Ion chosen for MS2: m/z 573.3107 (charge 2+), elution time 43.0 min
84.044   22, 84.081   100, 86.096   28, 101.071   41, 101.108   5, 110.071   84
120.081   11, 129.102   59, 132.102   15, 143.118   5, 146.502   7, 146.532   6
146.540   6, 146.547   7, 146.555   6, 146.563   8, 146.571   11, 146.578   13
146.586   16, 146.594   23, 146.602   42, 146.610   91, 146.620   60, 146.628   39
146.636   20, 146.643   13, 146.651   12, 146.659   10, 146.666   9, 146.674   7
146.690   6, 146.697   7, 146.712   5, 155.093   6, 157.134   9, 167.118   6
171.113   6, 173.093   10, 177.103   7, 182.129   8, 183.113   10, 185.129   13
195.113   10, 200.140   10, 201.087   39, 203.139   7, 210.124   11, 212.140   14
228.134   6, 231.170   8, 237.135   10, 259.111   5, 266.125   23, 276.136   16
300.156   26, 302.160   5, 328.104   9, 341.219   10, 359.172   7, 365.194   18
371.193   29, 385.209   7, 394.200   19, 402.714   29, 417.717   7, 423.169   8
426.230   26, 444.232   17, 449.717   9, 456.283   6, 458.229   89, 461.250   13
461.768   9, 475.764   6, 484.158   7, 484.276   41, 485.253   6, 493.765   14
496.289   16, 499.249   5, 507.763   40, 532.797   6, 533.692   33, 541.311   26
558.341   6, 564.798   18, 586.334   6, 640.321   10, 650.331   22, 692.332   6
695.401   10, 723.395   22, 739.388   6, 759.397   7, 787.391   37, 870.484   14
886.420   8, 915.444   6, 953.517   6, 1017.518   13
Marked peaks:
- 132.102: y1+
- 231.170: y2+
- 496.289: y4+
- 870.484: y7+
- 1017.518: y8+
- 276.136: b2+
- 650.331: b5+
- 787.391: b6+
- 394.200: b6++
- 915.444: b7+
- 458.229: b7++
- 507.763: b8++
- 341.219: y3-H2O+
- 953.517: y8-CH4SO+
- 212.140: b2-CH4SO+
- 259.111: b2-NH3+
- 586.334: b5-CH4SO+
- 723.395: b6-CH4SO+
- 449.717: b7-NH3++
- 499.249: b8-NH3++
- 101.108: a1+
- 759.397: a6+
- 541.311: parent-CH4SO++
- 564.798: parent-NH3++
- 365.194: internal-QVH
- 423.169: internal-M(ox)FQ
- 84.044: imm Q-NH3
- 84.081: imm K-NH3
- 86.096: imm L/I
- 101.071: imm Q
- 110.071: imm H
- 120.081: imm F
Best match: KM(ox)FQVHQVL (0.99)
Molecular formula: C52H84N14O13S | Precursor mass error: +0.5 ppm | Intensity explained: 42% | Source protein: Ubiquitin-associated domain-containing protein 2 (UBAC2, Q8NBM4) | Location: 196-204 | Precursor neutral mass: 1144.607 Da

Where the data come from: Taxonomy: Homo sapiens. Sample conditions: run type: fraction series; strain: SK-N-MC expressing HLA-A*02:01; material: cells; health: Ewing sarcoma; treatment: interferon gamma; dose: 100 IU/mL; time: 24 h; extract: HLA class I peptides (bb7.2 immunoprecipitation); fraction: 1. Protease digestion: not performed. Instrument: Orbitrap Fusion, HCD.